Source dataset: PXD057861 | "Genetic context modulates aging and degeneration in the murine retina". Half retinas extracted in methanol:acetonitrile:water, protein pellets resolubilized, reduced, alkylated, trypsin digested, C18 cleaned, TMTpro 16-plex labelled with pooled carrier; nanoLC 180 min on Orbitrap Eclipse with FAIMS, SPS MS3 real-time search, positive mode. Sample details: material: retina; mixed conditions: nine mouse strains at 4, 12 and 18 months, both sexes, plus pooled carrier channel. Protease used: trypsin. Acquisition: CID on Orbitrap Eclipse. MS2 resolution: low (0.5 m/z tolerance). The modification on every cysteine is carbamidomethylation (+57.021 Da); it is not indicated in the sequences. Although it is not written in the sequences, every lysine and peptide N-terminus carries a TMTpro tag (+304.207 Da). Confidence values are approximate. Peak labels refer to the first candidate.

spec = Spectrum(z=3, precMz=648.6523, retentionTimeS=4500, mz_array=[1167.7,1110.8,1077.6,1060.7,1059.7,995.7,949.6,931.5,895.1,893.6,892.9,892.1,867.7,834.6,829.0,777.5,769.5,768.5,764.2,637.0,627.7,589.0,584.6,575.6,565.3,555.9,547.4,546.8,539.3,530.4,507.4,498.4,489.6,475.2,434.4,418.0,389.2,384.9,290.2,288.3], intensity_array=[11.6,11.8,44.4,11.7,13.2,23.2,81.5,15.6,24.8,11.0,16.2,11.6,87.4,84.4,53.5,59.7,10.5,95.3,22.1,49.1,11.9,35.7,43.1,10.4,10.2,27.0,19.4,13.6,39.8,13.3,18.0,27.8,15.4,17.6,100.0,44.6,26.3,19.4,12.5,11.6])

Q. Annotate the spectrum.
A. y2 +DR (290.2), y4 +FQ (565.3), y6 +PD (777.5), y7 +G (834.6), y7²⁺ (418.0), y8 +D (949.6), y8²⁺ (475.2), y9 +Q (1077.6), y9²⁺ (539.3), y10²⁺ +V (589.0), b2 +TT (507.4), b4 +FN (768.5), b4²⁺ (384.9), b5 +V (867.7), b5²⁺ (434.4), b6 +Q (995.7), b6²⁺ (498.4), b7 +D (1110.8), b7²⁺ (555.9), b8 +G (1167.7), b8²⁺ (584.6), b11²⁺ +PDF (764.2), y8-H2O (931.5), y9-H2O²⁺ (530.4), b8-H2O²⁺ (575.6), b4 M+1 (769.5)

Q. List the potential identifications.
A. {"TTFNVQDGPDFQDR": "99%"}